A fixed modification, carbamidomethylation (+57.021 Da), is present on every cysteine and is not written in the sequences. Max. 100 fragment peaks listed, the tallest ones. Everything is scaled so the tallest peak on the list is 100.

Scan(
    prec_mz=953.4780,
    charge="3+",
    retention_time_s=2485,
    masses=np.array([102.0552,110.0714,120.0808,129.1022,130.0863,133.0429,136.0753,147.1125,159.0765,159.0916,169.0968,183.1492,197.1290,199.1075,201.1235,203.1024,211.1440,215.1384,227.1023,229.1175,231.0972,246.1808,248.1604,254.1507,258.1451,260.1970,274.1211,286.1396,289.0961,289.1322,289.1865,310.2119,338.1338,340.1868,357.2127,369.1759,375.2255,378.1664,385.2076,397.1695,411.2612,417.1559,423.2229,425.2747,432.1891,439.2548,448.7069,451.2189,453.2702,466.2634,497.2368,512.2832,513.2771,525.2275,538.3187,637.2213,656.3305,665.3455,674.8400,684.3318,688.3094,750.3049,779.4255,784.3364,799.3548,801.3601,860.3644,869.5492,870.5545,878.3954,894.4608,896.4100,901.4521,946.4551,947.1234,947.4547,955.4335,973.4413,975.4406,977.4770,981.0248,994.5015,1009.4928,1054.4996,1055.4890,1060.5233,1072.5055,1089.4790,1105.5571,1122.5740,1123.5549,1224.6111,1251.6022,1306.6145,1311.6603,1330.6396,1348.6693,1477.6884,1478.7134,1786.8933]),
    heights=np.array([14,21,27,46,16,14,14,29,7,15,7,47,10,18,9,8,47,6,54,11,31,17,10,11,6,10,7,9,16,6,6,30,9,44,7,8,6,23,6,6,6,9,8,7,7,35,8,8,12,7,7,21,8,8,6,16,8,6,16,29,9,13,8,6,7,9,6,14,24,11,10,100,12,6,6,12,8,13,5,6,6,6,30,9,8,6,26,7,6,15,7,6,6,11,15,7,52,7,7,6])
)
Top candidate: ASICQQN(deam)GIVPIVEPEILPDGDHDLK, probability 95%
PTMs: deamidation on N7
Chemical formula: C124H200N32O43S
Theoretical neutral mass: 2857.4168 Da
Share of listed intensity explained: 52%
Cleavages seen: 17 of 25
Precursor neutral mass: 2857.412 Da
Stretches of unproven order: A1-S2, I3-C4, N7-G8, P11-E14, G21-D22
Identified fragments: 147.11 (y1); 260.20 (y2); 375.23 (y3); 512.28 (y4); 684.33 (y6); 799.35 (y7); 896.41 (y8); 448.71 (y8++); 1009.49 (y9); 1122.57 (y10); 1251.60 (y11); 1348.67 (y12); 674.84 (y12++); 1786.89 (y16); 159.08 (b2); 432.19 (b4); 688.31 (b6); 860.36 (b8); 973.44 (b9); 1072.51 (b10); 129.10 (y1-H2O); 130.09 (y1-NH3); 357.21 (y3-H2O); 878.40 (y8-H2O); 1105.56 (y10-NH3); 1330.64 (y12-H2O); 254.15 (b3-H2O); 955.43 (b9-H2O); 1054.50 (b10-H2O); 1055.49 (b10-NH3); 286.14 (int N(deam)GI); 310.21 (int IVP); 340.19 (int PEI); 385.21 (int N(deam)GIV); 417.16 (int CQQ); 439.25 (int PIVE); 453.27 (int PEIL); 637.22 (int PDGDHD); 665.35 (int PIVEPE); 102.06 (Imm-E); 110.07 (Imm-H); 133.04 (Imm-C(cam))

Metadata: The origin of the sample is Homo sapiens. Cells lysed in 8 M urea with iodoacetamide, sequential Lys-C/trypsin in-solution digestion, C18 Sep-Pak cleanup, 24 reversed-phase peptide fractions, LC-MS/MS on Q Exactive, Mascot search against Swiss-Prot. Experimental condition: run type: fraction series; strain: MHCC97H; material: cells; health: hepatocellular carcinoma; method: Q Exactive, data-dependent LC-MS/MS. Tandem mass spectra were obtained by HCD.